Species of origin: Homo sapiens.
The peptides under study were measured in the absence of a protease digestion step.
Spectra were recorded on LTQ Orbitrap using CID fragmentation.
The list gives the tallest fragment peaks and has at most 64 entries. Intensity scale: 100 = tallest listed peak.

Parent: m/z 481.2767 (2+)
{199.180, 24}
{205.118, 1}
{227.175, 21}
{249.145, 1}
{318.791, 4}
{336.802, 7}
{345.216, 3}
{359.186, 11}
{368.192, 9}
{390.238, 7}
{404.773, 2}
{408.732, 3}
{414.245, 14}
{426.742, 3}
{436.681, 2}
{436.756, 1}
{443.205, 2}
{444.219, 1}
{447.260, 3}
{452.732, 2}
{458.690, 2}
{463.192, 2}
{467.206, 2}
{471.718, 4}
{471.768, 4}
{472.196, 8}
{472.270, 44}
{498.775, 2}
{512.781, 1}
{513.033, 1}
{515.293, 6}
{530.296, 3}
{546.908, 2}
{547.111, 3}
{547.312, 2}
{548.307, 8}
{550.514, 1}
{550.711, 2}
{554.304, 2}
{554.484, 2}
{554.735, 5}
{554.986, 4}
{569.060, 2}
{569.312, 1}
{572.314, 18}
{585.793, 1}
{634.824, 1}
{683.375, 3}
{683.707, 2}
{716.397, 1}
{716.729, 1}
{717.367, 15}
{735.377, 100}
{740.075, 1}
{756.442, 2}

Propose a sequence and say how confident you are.
LIYGTPRAA (0.99)

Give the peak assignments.
199.18 a2, 227.18 b2, 249.15 y5-H2O^2+, 359.19 y7-H2O^2+, 368.19 y7^2+, 390.24 b3, 414.25 y4, 436.76 b8^2+, 447.26 b4, 472.27 precursor-H2O^2+, 515.29 y5, 530.30 b5-H2O, 548.31 b5, 554.30 y6-H2O, 572.31 y6, 717.37 y7-H2O, 735.38 y7